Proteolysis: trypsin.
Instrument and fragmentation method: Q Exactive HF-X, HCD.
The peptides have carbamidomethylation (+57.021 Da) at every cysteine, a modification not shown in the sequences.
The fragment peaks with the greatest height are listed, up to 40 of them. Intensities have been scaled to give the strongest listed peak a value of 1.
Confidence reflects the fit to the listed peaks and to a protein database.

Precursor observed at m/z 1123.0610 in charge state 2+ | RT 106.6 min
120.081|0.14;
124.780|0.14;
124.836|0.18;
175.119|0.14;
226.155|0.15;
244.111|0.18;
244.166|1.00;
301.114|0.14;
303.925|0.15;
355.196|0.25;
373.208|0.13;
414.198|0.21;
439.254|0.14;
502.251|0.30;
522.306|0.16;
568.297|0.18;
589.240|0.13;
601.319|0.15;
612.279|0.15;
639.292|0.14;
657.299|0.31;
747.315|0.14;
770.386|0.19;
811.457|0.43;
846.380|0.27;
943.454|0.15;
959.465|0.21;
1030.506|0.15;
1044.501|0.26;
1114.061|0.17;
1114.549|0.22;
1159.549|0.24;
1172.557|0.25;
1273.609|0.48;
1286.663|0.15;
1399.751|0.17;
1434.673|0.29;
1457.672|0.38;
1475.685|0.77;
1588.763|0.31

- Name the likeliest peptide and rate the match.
  PPACYGTVLAEFQPLVEEPK
Match confidence: 99%

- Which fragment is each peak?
  immonium F = 120.081, y(2)-18 = 226.155, y(2) = 244.166, y(3)-18 = 355.196, y(3) = 373.208, internal PLVE = 439.254, y(4) = 502.251, internal PLVEE = 568.297, b(5) = 589.240, y(5) = 601.319, b(7) = 747.315, y(7) = 811.457, b(8) = 846.380, b(9) = 959.465, b(10) = 1030.506, parent-18(2+) = 1114.061, parent-17(2+) = 1114.549, b(11) = 1159.549, y(11) = 1286.663, y(12) = 1399.751, b(13) = 1434.673

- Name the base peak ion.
  Assignment for m/z 244.166: y(2), i.e. the last 2 residues (PK), charge 1+.

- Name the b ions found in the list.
  b5, b7, b8, b9, b10, b11 and b13.